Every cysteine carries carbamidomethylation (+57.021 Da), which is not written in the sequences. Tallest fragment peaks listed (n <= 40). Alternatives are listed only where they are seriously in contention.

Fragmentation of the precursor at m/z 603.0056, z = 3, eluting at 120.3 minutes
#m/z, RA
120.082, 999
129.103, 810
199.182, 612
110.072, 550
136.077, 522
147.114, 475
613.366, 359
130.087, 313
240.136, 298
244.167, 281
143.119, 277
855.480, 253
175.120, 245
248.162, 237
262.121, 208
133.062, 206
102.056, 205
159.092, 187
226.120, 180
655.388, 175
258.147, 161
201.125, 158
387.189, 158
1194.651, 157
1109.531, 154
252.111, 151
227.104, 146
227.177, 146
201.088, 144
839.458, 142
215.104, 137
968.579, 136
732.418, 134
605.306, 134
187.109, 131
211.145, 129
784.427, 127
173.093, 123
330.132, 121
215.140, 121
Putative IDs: {"LIEKEPELAEFFITK": "99%"}
Modified residues: none; Elemental formula: C86H135N17O25; Error: +7.4 ppm; Matched intensity: 48%; Backbone bonds with an ion: 7 of 14; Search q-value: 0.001; Species: Candida albicans
Ions assigned: F immonium 120.082, y1-H2O 129.103, a2 199.182, y1 147.114, b5 613.366, y1-NH3 130.087, y2 248.162, E immonium 102.056, y5 655.388, internal EKE 387.189, y10 1194.651, b2 227.177, b7 839.458, y6 784.427

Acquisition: Biological source: Candida albicans. Digestion was done with trypsin. Fragment spectra were generated by HCD and measured on LTQ Orbitrap Elite.